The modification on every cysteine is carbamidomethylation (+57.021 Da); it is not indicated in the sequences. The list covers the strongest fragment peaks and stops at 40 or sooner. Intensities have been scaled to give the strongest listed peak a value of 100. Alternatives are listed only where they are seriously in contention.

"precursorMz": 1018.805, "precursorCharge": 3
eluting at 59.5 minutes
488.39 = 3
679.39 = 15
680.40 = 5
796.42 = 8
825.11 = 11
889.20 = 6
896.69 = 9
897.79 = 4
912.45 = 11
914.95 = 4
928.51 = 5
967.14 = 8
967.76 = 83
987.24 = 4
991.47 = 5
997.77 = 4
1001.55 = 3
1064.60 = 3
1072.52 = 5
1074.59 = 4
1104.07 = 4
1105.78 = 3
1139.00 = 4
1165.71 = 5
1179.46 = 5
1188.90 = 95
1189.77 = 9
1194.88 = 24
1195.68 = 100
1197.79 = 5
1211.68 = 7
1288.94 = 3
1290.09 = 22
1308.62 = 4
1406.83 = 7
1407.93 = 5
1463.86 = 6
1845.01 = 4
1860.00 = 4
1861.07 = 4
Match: GLP(+15.99)GPP(+15.99)GAPGP(+15.99)QGFQGPP(+15.99)GEPGEPGGSGPMGPR
Certainty: 0.20
Other candidates: GLP(+15.99)GPP(+15.99)GAP(+15.99)GPQGFQGPPGEP(+15.99)GEPGGSGPMGPR - 0.15; other - 0.65
Localization is not certain.
Observed mass: 3053.393 Da
Matched peaks for the first candidate:
y(10): 912.45
y(13): 1195.68
y(17) 2+: 796.42
y(18) 2+: 825.11
y(19) 2+: 889.20
y(25) 2+: 1188.90
b(8): 679.39
b(12): 1074.59
b(15): 1406.83
b(16): 1463.86
b(20): 1860.00
b(11)-H2O: 928.51
b(8) M+1: 680.40
b(15) M+1: 1407.93
b(20) M+1: 1861.07

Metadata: The sample was prepared from Mus musculus. Digestion of the proteins employed trypsin. Instrument: LTQ Orbitrap Elite; fragmentation: CID. Fragment masses are of low resolution, good to about 0.5 m/z.